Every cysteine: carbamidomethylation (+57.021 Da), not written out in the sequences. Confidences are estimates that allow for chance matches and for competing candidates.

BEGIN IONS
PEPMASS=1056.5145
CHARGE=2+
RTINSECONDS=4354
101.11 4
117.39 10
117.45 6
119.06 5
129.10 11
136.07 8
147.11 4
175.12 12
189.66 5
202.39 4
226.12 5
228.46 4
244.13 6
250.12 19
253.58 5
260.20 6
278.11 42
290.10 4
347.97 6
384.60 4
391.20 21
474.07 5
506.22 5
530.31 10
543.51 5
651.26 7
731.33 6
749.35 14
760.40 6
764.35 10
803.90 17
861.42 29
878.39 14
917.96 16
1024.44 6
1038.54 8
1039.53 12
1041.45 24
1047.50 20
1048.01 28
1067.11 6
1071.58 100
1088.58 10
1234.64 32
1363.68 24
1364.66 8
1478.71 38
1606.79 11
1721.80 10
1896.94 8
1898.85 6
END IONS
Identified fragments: 175.12 (y1 +R) | 530.31 (y4 +LQN) | 760.40 (y6 +TE) | 1071.58 (y9 +PIT) | 1234.64 (y10 +Y) | 1363.68 (y11 +E) | 1478.71 (y12 +D) | 1606.79 (y13 +K) | 803.90 (y13(2+)) | 1721.80 (y14 +D) | 861.42 (y14(2+)) | 917.96 (y15(2+) +I) | 278.11 (b2 +NY) | 391.20 (b3 +I) | 506.22 (b4 +D) | 749.35 (b6 +KD) | 878.39 (b7 +E) | 1041.45 (b8 +Y) | 731.33 (b6-H2O) | 1024.44 (b8-NH3) | 250.12 (a2) | 1047.50 (precursor-H2O(2+)) | 1048.01 (precursor-NH3(2+)) | 244.13 (DK internal) | 136.07 (immonium Y)
Possible identities:
1. NYIDKDEYPITTELQNR (confident, 99%)
Modified residues: none | Elemental formula: C92H142N24O33 | Precursor mass error: -1.3 ppm | Intensity explained: 75% | Cleavages seen: 10 of 16 | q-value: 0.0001 | Neutral mass: 2111.014 Da

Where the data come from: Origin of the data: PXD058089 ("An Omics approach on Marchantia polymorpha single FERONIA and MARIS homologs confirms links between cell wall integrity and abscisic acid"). Derived from Marchantia polymorpha. The sample: run type: fraction series; material: thallus with rhizoids; pooled conditions: Tak-1, Tak-2, Mpfer-1, Mpmri-1; extract: strong cation exchange fractionation; fraction: SCX fraction 7. The proteins were cleaved with trypsin. Fragmentation was carried out by HCD, with Q Exactive Plus as the instrument.